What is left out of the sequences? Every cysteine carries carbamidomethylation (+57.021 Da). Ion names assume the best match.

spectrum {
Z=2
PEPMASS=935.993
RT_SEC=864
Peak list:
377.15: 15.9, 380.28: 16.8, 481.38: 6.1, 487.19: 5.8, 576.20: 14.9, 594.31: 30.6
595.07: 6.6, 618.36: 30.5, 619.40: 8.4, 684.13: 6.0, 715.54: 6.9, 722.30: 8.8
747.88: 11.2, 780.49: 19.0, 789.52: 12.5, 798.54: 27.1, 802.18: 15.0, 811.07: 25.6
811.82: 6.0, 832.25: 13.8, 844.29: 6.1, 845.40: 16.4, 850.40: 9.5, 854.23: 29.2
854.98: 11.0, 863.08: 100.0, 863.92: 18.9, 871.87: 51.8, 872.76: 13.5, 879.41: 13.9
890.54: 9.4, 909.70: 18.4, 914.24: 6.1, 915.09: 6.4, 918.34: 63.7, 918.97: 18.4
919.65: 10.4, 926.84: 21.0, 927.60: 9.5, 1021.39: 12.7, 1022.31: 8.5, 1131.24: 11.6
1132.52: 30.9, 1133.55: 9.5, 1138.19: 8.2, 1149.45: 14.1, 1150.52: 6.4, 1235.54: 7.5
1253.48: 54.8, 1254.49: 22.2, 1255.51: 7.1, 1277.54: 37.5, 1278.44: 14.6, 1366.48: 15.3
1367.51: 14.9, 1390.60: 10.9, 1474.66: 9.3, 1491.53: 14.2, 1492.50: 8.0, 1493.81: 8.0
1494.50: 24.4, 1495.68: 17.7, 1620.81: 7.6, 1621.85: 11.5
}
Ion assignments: {"y3 +TEK": 377.15, "y5 +LK": 618.36, "y8 +CQD": 1021.39, "y9 +Q": 1149.45, "y10 +K": 1277.54, "y11 +L": 1390.60, "y12 +T": 1491.53, "y13 +E": 1620.81, "y13++": 811.07, "y14++ +H": 879.41, "b3 +LHE": 380.28, "b4 +T": 481.38, "b5 +L": 594.31, "b6 +K": 722.30, "b7 +Q": 850.40, "b10 +CQD": 1253.48, "b11 +L": 1366.48, "b12++ +K": 747.88, "b13++ +T": 798.54, "b14++ +E": 863.08, "y4-H2O": 487.19, "y7-NH3": 844.29, "y9-NH3": 1132.52, "y12-NH3": 1474.66, "b5-H2O": 576.20, "b7-H2O": 832.25, "b10-H2O": 1235.54, "parent-H2O++": 926.84, "y5 isotope": 619.40, "y8 isotope": 1022.31, "y9-NH3 isotope": 1133.55, "y9 isotope": 1150.52, "b10 isotope": 1254.49, "y10 isotope": 1278.44, "b11 isotope": 1367.51, "y12 isotope": 1492.50}
Proposed sequence: LHETLKQCQDLKTEK
Certainty: secure
Modifications: only the fixed ones
Elemental formula: C79H135N23O27S
Monoisotopic mass: 1869.9618 Da
Matched intensity: 60%
From protein: Nuclear mitotic apparatus protein 1 (NUMA1, Q14980)
Residues: 292-306
Precursor neutral mass: 1869.971 Da

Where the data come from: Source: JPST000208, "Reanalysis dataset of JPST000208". In terms of species, the sample is from Homo sapiens. Recorded for this sample: material: cultured cells; health: colorectal cancer; mixed cell lines: SW480 (non-metastatic) and SW620 (metastatic). Peptides were generated by digestion with trypsin. Which instrument? LTQ Orbitrap Velos. Fragment tolerance: 0.5 m/z.